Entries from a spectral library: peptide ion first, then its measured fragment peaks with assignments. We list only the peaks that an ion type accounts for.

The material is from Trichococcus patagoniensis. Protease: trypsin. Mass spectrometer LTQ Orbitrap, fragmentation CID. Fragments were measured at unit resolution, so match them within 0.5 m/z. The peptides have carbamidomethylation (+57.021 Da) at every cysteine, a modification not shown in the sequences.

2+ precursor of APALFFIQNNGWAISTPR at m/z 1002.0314
460.32  552 <y4>; 573.29  350 <y5>; 644.38  217 <y6>;
760.31  217 <b7>; 887.37  304 <y8>; 888.38  221 <b8>;
966.58  204 <y17(2+)>; 1115.49  295 <y10>; 1116.49  238 <b10>;
1243.55  583 <y11>; 1244.43  431 <y11+i>; 1486.75  232 <y13-NH3>;
1503.65  206 <y13>; 1543.56  1000 <b14>; 1544.60  346 <b14+i>
Assignment confidence: 99%

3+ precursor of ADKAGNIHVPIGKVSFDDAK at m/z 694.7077
404.18  202 <b8(2+)>; 453.94  291 <b9(2+)>; 557.02  145 <b6>;
588.71  613 <y11(2+)>; 632.87  908 <y18(3+)>; 638.18  145 <y12(2+)>;
671.11  159 <y19(3+)>; 682.24  364 <y6>; 807.34  217 <b8>;
849.15  711 <y16(2+)>; 875.41  185 <b17(2+) or y17-H2O(2+)>; 884.59  876 <y17(2+)>;
906.35  824 <b9>; 907.44  318 <b9+i>; 924.47  210 <b18-NH3(2+) or b18-H2O(2+)>;
932.77  1000 <b18(2+)>; 968.62  291 <b19(2+)>; 1176.42  760 <y11>;
1177.40  271 <y11+i>
Assignment confidence: 99%

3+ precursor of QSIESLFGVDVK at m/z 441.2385
246.04  119 <y2>; 332.76  1000 <y6(2+)>; 403.01  316 <b7(2+)>;
431.52  403 <b8(2+)>; 460.11  135 <y4>; 517.10  954 <y5>;
527.07  385 <b5-H2O>; 664.32  750 <y6>
Assignment confidence: 99%